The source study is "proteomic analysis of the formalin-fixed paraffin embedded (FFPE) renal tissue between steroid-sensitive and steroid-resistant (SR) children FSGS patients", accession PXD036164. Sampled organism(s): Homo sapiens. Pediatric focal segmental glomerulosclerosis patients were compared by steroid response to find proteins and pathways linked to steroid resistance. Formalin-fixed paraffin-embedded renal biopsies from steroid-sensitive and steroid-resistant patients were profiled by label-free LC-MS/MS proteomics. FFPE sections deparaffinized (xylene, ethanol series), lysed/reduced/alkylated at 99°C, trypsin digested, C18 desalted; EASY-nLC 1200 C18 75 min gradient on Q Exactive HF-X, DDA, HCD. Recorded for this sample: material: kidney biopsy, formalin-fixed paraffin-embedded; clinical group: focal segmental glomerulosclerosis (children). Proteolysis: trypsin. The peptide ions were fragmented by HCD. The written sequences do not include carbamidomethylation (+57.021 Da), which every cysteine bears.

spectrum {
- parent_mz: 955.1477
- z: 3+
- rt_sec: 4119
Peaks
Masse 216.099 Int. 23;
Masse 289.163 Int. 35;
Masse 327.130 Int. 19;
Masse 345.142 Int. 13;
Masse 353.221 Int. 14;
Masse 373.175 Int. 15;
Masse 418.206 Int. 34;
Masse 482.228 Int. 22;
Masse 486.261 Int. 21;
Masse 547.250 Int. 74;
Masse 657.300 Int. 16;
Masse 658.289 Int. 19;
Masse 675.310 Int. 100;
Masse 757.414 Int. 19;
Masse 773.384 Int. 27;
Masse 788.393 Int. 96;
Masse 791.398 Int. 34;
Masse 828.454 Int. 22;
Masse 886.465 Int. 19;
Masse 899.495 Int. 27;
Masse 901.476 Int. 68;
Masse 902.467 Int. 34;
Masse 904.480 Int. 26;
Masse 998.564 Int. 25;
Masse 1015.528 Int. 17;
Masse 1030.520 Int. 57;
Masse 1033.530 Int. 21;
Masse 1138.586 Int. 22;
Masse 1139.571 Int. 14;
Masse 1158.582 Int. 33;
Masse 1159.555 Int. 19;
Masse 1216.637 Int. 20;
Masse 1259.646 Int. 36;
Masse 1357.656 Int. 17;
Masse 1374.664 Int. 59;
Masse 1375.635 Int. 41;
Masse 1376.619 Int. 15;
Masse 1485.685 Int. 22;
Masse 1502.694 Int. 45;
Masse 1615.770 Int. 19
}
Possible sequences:
1) LTK[+27.9949]DFSALESQLQDTQELLQEENR (medium)
2) [+27.9949]-LTKDFSALESQLQDTQELLQEENR (very low)
The peaks do not settle the modification site.
Protein: Myosin-9 (MYH9, P35579)
Neutral mass: 2862.421 Da
Peak assignments (top candidate): 289.163: y2, 418.206: y3, 547.250: y4, 675.310: y5, 788.393: y6, 901.476: y7, 1030.520: y8, 1158.582: y9, 1374.664: y11, 486.261: b4, 791.398: b7, 904.480: b8, 1033.530: b9, 657.300: y5-H2O, 658.289: y5-NH3, 1485.685: y12-NH3, 353.221: b3-H2O, 773.384: b7-H2O, 886.465: b8-H2O, 216.099: int(SQ), 327.130: int(ESQ-H2O), 345.142: int(ESQ), 373.175: int(TK[+27.9949]D)